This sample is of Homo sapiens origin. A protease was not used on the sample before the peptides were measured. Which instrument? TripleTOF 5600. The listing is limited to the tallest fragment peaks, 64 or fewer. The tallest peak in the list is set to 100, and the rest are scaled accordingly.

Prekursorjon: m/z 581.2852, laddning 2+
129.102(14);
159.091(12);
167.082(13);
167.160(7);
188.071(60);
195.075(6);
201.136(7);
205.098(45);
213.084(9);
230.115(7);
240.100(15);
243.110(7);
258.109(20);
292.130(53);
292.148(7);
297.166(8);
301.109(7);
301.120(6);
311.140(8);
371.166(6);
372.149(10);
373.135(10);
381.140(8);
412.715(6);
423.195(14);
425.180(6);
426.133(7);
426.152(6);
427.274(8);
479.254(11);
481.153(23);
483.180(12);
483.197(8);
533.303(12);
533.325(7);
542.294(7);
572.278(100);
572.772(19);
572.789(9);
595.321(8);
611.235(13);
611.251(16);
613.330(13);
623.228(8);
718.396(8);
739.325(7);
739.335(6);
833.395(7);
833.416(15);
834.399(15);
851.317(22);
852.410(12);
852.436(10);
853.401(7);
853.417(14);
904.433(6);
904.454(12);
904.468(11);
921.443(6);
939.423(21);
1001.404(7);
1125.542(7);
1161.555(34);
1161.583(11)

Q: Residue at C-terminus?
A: Tryptophan [W].

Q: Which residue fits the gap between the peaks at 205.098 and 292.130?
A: Spacing 87.032 -> serine (S), residue mass 87.032.

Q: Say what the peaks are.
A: imm W 159.091; y(1) 205.098; a(2) 230.115; b(2)-H2O 240.100; b(2) 258.109; y(2) 292.130; int ADGQ 372.149; int EADG 373.135; b(5)-H2O 483.180; prec-H2O++ 572.278; prec-NH3++ 572.772; y(6) 718.396; b(7)-H2O 739.335; y(7) 833.416; b(8)-NH3 853.401; y(8) 904.454; prec 1161.555

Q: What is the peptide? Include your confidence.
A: QEADGQKISW (very strong)

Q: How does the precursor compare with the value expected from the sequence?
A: m/z calculated: 581.2804. Resulting error: +8.3 ppm.